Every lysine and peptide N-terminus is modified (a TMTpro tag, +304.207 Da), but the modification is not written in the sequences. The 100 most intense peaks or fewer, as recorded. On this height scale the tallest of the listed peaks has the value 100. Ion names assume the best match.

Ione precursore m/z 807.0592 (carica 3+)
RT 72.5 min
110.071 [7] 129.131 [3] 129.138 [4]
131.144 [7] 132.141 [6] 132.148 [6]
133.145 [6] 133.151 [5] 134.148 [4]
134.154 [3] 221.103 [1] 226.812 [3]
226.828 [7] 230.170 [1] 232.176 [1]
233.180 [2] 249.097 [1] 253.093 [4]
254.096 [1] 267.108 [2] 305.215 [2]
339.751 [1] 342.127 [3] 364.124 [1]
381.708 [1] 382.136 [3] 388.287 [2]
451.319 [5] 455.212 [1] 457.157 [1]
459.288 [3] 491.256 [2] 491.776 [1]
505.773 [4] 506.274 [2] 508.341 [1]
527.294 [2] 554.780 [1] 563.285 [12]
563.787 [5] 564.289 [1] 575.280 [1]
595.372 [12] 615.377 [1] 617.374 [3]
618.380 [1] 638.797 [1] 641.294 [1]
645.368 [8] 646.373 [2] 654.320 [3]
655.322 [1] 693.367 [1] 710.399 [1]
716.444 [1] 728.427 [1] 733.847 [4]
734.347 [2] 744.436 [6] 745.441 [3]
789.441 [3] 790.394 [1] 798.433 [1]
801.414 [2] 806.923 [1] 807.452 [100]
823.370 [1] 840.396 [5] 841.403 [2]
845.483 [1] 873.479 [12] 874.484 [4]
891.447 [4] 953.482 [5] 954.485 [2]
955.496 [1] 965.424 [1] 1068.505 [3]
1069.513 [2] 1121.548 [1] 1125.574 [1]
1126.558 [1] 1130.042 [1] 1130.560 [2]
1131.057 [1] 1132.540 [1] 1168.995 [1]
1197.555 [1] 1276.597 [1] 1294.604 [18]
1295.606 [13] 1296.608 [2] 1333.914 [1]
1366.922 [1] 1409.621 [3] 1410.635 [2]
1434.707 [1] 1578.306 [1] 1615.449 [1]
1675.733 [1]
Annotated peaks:
mz,ion
110.07,imm(H)
129.13,reporter
129.14,reporter
131.14,reporter
132.14,reporter
132.15,reporter
133.15,reporter
133.15,reporter
134.15,reporter
134.15,reporter
249.10,int EH-H2O
253.09,int HD
254.10,int HD iso1
267.11,int EH
305.22,intact tag
342.13,int DPE
364.12,int EHD-H2O
382.14,int EHD
455.21,int PEDI
457.16,int DPED
459.29,b(2)
491.26,y(4)
505.77,b(6)(2+)
506.27,b(6)(2+) iso1
563.29,b(7)(2+)
563.79,b(7)(2+) iso1
564.29,b(7)(2+) iso2
617.37,a(3)
618.38,a(3) iso1
638.80,y(10)-H2O(2+)
641.29,int PEDIW
645.37,b(3)
646.37,b(3) iso1
654.32,y(5)
655.32,y(5) iso1
716.44,a(4)
733.85,b(10)(2+)
734.35,b(10)(2+) iso1
744.44,b(4)
745.44,b(4) iso1
790.39,b(11)(2+)
823.37,y(6)-NH3
840.40,y(6)
841.40,y(6) iso1
845.48,a(5)
873.48,b(5)
874.48,b(5) iso1
953.48,y(7)
954.49,y(7) iso1
955.50,y(7) iso2
1068.51,y(8)
1069.51,y(8) iso1
1125.57,b(7)
1197.56,y(9)
1276.60,y(10)-H2O
1294.60,y(10)
1295.61,y(10) iso1
1296.61,y(10) iso2
1409.62,y(11)
1410.64,y(11) iso1
1675.73,y(13)
Peptide candidates:
#1 PGWVEHDPEDIWYSTQR, firm
Monoisotopic mass: 2418.1565 Da | Precursor error: -0.3 ppm | Share of listed intensity explained: 55% | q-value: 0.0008 | Observed mass: 2418.156 Da

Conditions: The digest was prepared with trypsin. Spectra from Orbitrap Fusion Lumos.